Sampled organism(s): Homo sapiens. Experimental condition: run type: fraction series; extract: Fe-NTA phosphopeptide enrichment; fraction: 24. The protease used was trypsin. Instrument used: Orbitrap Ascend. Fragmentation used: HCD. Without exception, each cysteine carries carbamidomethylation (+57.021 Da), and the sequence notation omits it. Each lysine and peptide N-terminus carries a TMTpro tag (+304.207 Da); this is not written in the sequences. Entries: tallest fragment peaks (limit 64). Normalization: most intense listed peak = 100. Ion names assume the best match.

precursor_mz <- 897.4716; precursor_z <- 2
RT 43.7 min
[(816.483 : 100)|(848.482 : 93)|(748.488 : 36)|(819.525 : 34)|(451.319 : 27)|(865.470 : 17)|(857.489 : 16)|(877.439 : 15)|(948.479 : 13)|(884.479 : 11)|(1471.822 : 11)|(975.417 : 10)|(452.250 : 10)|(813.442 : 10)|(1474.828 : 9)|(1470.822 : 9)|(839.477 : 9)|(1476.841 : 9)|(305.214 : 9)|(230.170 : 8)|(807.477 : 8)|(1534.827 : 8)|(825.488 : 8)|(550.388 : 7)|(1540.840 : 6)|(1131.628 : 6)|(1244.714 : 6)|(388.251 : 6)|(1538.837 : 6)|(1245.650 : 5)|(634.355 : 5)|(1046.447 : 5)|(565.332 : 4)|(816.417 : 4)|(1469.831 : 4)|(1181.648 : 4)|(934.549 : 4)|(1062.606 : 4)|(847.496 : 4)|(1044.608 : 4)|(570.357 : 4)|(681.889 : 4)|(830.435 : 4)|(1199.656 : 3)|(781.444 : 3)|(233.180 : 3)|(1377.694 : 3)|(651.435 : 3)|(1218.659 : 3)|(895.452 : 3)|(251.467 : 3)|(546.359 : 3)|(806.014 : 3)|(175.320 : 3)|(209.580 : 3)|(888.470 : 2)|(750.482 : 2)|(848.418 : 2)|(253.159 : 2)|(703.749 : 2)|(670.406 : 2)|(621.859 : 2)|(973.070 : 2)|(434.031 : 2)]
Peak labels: 848.482 -> p-H3PO4++, 748.488 -> y4, 819.525 -> y5, 451.319 -> y1, 865.470 -> p-CH4SO++, 877.439 -> b5-H3PO4, 948.479 -> b6-H3PO4, 975.417 -> b5, 452.250 -> b1, 305.214 -> cleaved tag, 550.388 -> y2, 1131.628 -> y8-H3PO4, 1244.714 -> y9-H3PO4, 1245.650 -> b9-H3PO4, 634.355 -> b3-H3PO4, 1046.447 -> b6, 565.332 -> b2, 934.549 -> y6, 1062.606 -> y7, 1044.608 -> y7-H2O, 651.435 -> y3, 888.470 -> p-H2O++
Peptide: M(ox)LS(ph)QDAPTVK (high)
Modifications: oxidation on M1 and phosphorylation on S3 | Elemental formula: C62[13C]14H131N14[15N]4O26PS | Theoretical neutral mass: 1792.9291 Da | Precursor mass error: -0.3 ppm | Backbone bonds with an ion: 9 of 9 | Protein match: Nibrin (NBN, O60934) | Position in protein: 395-404 | Precursor neutral mass: 1792.929 Da